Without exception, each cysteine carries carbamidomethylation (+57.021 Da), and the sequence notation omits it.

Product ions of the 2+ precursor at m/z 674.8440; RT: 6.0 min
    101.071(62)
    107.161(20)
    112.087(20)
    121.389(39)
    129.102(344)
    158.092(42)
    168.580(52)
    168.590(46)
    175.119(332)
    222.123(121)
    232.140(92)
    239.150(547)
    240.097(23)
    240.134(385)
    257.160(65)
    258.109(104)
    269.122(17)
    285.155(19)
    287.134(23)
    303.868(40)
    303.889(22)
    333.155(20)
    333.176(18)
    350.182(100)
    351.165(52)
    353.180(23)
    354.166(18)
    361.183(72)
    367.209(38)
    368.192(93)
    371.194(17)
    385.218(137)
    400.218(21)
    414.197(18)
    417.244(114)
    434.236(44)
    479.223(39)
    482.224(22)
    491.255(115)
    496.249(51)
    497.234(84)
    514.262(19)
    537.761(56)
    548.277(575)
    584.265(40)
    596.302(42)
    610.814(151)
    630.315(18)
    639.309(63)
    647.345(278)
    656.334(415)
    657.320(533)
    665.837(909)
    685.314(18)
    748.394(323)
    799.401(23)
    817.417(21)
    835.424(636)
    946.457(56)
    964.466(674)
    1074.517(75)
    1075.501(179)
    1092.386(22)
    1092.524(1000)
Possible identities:
1. QKQESTVGGGTTR, probability 99%
Chemical formula: C53H93N19O22
Precursor error: -0.6 ppm
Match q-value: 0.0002
Residues whose order the peaks leave open: G10-T12
Ion assignments: [(175.119, "y1 +R"), (434.236, "y4 +GTT"), (491.255, "y5 +G"), (548.277, "y6 +G"), (647.345, "y7 +V"), (748.394, "y8 +T"), (835.424, "y9 +S"), (964.466, "y10 +E"), (1092.524, "y11 +Q"), (610.814, "y12++ +K"), (257.160, "b2 +QK"), (385.218, "b3 +Q"), (514.262, "b4 +E"), (158.092, "y1-NH3"), (630.315, "y7-NH3"), (817.417, "y9-H2O"), (946.457, "y10-H2O"), (1074.517, "y11-H2O"), (1075.501, "y11-NH3"), (537.761, "y11-H2O++"), (239.150, "b2-H2O"), (240.134, "b2-NH3"), (367.209, "b3-H2O"), (368.192, "b3-NH3"), (496.249, "b4-H2O"), (497.234, "b4-NH3"), (584.265, "b5-NH3"), (685.314, "b6-NH3"), (101.071, "a1"), (665.837, "parent-H2O++"), (240.097, "int QE-H2O"), (258.109, "int QE"), (112.087, "immonium R-NH3")]

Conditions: Biological source: Homo sapiens. The sample: material: right atrium biopsy; clinical group: mitral valve regurgitation; fraction: 2. The peptides come from proteins digested with trypsin. For these measurements the instrument was Q Exactive and fragmentation was done by HCD.